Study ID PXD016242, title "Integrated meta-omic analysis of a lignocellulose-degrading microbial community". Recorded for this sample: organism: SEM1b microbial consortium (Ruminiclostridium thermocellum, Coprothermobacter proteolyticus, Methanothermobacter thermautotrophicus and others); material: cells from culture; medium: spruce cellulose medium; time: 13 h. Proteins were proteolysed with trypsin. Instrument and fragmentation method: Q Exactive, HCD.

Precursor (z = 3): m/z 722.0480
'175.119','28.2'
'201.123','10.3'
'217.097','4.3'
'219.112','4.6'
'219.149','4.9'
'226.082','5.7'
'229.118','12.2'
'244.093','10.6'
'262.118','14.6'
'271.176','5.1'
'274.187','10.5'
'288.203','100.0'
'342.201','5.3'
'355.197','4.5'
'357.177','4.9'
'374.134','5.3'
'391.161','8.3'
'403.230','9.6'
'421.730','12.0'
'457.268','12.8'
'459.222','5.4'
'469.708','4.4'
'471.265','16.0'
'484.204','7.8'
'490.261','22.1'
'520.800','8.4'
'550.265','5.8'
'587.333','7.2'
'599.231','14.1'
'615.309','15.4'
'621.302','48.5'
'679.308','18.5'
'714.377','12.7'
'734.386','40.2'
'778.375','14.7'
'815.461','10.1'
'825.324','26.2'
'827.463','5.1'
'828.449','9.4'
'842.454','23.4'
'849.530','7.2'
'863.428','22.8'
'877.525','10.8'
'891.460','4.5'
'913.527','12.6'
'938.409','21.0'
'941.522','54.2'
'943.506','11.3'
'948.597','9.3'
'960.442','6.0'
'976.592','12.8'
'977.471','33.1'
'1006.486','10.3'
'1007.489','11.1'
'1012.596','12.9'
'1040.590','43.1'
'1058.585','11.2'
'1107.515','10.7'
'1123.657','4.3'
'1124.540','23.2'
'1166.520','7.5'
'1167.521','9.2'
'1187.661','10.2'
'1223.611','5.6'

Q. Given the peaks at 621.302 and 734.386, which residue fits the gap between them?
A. The gap comes to 113.084. The residue that fits is leucine or isoleucine (L/I), residue mass 113.084.

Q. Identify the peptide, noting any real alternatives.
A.
1. LGM[+15.9949]LRPSAVVFNELMSDIR - 0.99

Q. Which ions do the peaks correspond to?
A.
175.119 → y1
201.123 → DI-CO internal
226.082 → NE-H2O internal
229.118 → DI internal
244.093 → NE internal
262.118 → FN internal
271.176 → y2-NH3
288.203 → y2
355.197 → PSAV internal
357.177 → NEL internal
391.161 → FNE internal
403.230 → y3
421.730 → b8 2+
471.265 → b9 2+
490.261 → y4
520.800 → b10 2+
587.333 → b5
621.302 → y5
734.386 → y6
842.454 → b8
863.428 → y7
877.525 → b9-CH4SO
913.527 → a9
941.522 → b9
960.442 → y8-NH3
976.592 → b10-CH4SO
977.471 → y8
1012.596 → a10
1040.590 → b10
1107.515 → y9-NH3
1123.657 → b11-CH4SO
1124.540 → y9
1187.661 → b11
1223.611 → y10

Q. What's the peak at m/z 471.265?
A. Peak m/z 471.265 -> b9 2+: the first 9 residues (LGMLRPSAV), charge 2+.

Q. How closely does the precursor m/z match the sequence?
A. That is an error of +1.9 ppm, since the calculated m/z is 722.0466.